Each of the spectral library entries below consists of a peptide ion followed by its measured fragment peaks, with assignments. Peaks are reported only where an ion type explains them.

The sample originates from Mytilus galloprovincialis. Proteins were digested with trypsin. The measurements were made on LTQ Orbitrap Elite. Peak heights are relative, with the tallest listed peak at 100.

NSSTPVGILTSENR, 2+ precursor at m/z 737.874
143.117 4 internal GI-28
158.092 6 y(1)-17
169.133 37 internal PV-28
171.076 12 internal ST-18
171.112 7 internal GI
174.087 28 a(2)
175.118 24 y(1)
184.071 10 b(2)-18
185.055 13 b(2)-17
189.086 4 internal ST
197.128 18 internal PV
202.082 36 b(2)
215.138 4 internal LT
254.149 37 internal PVG
271.102 26 b(3)-18
272.134 16 y(2)-17
289.161 23 y(2)
355.196 4 internal TPVG
367.232 17 internal PVGI
372.149 5 b(4)-18
480.315 5 internal PVGIL
488.207 4 y(4)-17
505.234 8 y(4)
589.255 4 y(5)-17
606.281 15 y(5)
702.343 5 y(6)-17
719.365 39 y(6)
832.448 14 y(7)
872.440 5 y(8)-17
889.468 67 y(8)
988.535 30 y(9)
1067.576 8 y(10)-18
1085.590 100 y(10)
1186.628 4 y(11)
1273.673 5 y(12)
Confidence: 99%

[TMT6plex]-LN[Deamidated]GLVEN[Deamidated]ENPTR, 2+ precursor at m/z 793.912
158.092 8 y(1)-17
171.112 9 internal GL
175.118 30 y(1)
199.107 9 internal PT
230.169 72 tag ion
245.076 4 internal EN[Deamidated]
259.139 11 y(2)-17
286.138 7 internal N[Deamidated]GL
315.258 19 a(1)
343.253 14 b(1)
356.191 40 y(3)-17
373.218 21 y(3)
458.279 42 b(2)
470.233 19 y(4)-17
487.260 29 y(4)
515.300 25 b(3)
598.292 6 y(5)-18
599.274 4 y(5)-17
600.390 24 a(4)
616.302 100 y(5)
628.384 37 b(4)
699.455 5 a(5)
713.318 6 y(6)-18
714.303 10 y(6)-17
727.452 24 b(5)
731.328 35 y(6)
828.498 3 a(6)
856.494 18 b(6)
860.368 7 y(7)
959.439 4 y(8)
971.520 25 b(7)
1100.565 9 b(8)
1129.543 33 y(10)
1214.600 4 b(9)
1244.569 12 y(11)
1586.816 16 precursor
Confidence: 99%